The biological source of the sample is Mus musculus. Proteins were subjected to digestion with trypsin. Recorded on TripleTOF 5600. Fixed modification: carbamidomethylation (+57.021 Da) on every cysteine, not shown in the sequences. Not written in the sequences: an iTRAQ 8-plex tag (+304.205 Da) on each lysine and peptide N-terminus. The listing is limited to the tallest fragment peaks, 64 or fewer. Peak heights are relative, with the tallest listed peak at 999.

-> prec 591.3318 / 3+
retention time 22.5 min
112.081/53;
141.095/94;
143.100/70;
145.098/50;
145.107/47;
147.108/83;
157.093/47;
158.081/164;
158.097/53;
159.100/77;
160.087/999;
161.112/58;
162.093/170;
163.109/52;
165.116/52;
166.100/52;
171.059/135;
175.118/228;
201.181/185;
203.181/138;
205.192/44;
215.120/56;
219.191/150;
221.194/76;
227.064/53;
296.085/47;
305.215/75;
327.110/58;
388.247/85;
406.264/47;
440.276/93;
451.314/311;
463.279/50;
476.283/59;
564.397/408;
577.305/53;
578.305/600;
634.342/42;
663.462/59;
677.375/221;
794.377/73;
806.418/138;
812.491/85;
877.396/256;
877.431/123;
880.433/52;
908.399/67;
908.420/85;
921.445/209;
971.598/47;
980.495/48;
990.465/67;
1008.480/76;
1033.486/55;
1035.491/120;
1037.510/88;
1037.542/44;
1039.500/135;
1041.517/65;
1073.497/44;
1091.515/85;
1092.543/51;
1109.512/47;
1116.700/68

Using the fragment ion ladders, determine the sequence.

The neutral mass is 1770.974 Da for the 3+ precursor at m/z 591.3318.

y series, read from the C-terminus, starting from water plus a proton (19.018):
y1 451.314: +432.296 = K(+304.21)
y2 564.397: +113.083 = L/I
y3 663.462: +99.065 = V
Whole peptide (MH+) minus the last y ion: 1108.52 = a stretch that the mass alone does not identify

b ions in order from the N-terminus, measured from a proton (1.007):
b1 406.264: +405.257 = T with the terminal +304.21
b2 463.279: +57.015 = G
b3 578.305: +115.026 = D
b4 677.375: +99.070 = V
b5 806.418: +129.043 = E
b6 921.445: +115.027 = D
b7 1008.480: +87.035 = S
b8 1109.512: +101.032 = T
What remains between the final b ion and the whole peptide (MH+, less water)? 644.46 = a stretch that the mass alone does not identify

We match the spectrum to TGDVEDSTVLK, calculated mass 1770.982 Da. The mass differences alone cannot distinguish L from I.

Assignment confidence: 99%
Ion assignments: b3+ 578.305 | y2+ 564.397 | y1+ 451.314 | b4+ 677.375 | b6+ 921.445 | b5+ 806.418 | b8-H2O+ 1091.515 | b7+ 1008.480 | b7-H2O+ 990.465 | y3+ 663.462 | b2+ 463.279 | b1+ 406.264 | b8+ 1109.512